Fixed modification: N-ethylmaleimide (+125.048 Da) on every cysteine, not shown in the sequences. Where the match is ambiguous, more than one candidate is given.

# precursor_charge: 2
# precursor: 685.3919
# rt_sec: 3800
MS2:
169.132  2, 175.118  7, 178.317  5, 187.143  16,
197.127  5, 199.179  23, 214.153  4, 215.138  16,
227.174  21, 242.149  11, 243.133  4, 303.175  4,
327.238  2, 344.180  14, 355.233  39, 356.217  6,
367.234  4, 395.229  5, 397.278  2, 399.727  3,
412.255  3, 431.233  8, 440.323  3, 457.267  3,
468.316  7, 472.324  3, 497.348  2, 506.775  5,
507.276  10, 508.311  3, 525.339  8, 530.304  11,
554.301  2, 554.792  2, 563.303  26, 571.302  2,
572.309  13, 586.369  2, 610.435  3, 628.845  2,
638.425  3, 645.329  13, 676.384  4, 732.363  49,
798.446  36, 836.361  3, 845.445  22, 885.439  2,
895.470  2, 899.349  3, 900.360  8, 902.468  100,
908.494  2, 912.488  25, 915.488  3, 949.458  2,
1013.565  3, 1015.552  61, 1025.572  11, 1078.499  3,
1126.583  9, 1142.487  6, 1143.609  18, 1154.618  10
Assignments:
- 175.118: y_1
- 303.175: y_2
- 431.233: y_3
- 530.304: y_4
- 645.329: y_5
- 732.363: y_6
- 845.445: y_7
- 902.468: y_8
- 1015.552: y_9
- 1143.609: y_10
- 572.309: y_10 2+
- 628.845: y_11 2+
- 227.174: b_2
- 355.233: b_3
- 468.316: b_4
- 525.339: b_5
- 638.425: b_6
- 885.439: y_8-NH3
- 1126.583: y_10-NH3
- 563.303: y_10-H2O 2+
- 508.311: b_5-NH3
- 199.179: a_2
- 327.238: a_3
- 440.323: a_4
- 676.384: prec-H2O 2+
- 214.153: int LQ-CO
- 242.149: int LQ
- 412.255: int LQLG
Putative peptide: LLQLGLSDVQQR [0.99]
Molecular formula: C59H104N18O19
Theoretical neutral mass: 1368.7725 Da
Precursor mass error: -2.4 ppm
Explained intensity: 67%
Bond coverage: 11 of 11
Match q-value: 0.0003
Observed mass: 1368.769 Da

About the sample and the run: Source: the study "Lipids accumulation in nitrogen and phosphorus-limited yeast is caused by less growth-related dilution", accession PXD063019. Species in the dataset: Yarrowia lipolytica and Rhodotorula toruloides. Sample conditions: strain: IFO0880; material: cells; method: label-free data-dependent acquisition, Orbitrap Fusion Lumos. Enzyme: trypsin. For these spectra the fragmentation method was HCD.